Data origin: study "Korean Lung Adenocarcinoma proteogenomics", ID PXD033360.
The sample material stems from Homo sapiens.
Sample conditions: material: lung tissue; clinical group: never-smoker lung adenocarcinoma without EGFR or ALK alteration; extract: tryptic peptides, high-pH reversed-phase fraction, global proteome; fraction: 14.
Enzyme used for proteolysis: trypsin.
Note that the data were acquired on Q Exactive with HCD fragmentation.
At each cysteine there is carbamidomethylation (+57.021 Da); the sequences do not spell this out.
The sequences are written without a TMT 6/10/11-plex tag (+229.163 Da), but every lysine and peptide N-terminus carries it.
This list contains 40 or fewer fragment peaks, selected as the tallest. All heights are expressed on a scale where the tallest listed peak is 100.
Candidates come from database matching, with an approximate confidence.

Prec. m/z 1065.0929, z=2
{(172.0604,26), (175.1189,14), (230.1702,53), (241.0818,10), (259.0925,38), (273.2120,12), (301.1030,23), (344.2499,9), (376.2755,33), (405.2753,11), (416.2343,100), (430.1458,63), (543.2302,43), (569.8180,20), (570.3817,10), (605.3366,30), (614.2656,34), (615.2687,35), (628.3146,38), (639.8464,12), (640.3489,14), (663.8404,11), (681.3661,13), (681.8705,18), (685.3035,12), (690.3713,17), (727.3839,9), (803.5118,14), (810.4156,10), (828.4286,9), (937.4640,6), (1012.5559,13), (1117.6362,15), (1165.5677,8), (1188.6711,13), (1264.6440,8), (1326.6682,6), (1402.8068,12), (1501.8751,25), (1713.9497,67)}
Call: ADPDVTLAGQEAIFILAR
Match confidence: strong
Molecular formula: C93[13C]4H158N23[15N]O29
Calculated monoisotopic mass: 2128.1731 Da
Mass error: -0.9 ppm
Share of listed intensity explained: 45%
Bonds covered: 8 of 17
Species: Homo sapiens
Order not fixed by the main ion series: A1-D2, P3-D4, G9-E11, A12-A17
Annotated peaks: 175.1189 [y1], 803.5118 [y7], 1117.6362 [y10], 1188.6711 [y11], 1402.8068 [y13], 1501.8751 [y14], 1713.9497 [y16], 416.2343 [b2], 628.3146 [b4], 727.3839 [b5], 828.4286 [b6], 1012.5559 [b8], 1326.6682 [b11], 810.4156 [b6-H2O], 273.2120 [a1], 230.1702 [tag ion]